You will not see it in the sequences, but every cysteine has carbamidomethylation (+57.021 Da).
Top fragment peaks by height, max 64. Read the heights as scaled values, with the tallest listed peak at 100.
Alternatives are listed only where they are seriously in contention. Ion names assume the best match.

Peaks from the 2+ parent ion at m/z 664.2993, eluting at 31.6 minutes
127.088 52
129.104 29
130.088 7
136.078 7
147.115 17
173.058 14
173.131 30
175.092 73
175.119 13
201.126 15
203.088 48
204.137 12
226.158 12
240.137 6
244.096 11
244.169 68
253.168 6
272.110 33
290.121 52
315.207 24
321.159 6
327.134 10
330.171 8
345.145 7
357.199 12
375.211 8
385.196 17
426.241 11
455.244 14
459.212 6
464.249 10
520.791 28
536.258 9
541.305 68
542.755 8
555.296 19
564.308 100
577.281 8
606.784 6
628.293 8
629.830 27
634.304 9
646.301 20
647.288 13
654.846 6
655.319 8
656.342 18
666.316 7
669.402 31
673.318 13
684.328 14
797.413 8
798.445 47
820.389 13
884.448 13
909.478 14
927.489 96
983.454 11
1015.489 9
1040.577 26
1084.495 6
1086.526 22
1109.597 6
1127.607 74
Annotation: 147.12 = y1, 204.14 = y2, 536.26 = y5, 673.32 = y6, 820.39 = y7, 983.45 = y8, 1084.50 = y9, 542.76 = y9^2, 606.78 = y11^2, 173.06 = b2, 244.10 = b3, 345.15 = b4, 129.10 = y1-H2O, 130.09 = y1-NH3, 327.13 = b4-H2O, 136.08 = immonium Y
Suggested sequence: DGATYFHCTAGK
Reliability: 0.90
Modifications: only the fixed ones
Mass error: +13.4 ppm
Share of listed intensity explained: 13%
Bonds covered: 9 of 11
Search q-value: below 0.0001
Protein's organism: Carnobacterium divergens
Residues the ladder does not order: C8-A10

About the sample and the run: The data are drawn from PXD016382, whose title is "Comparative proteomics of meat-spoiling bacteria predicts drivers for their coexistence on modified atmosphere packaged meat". The sample: material: bacterial cells; medium: meat simulation medium; time: exponential growth phase. The proteins had been digested by trypsin. These are HCD spectra acquired on Q Exactive HF-X.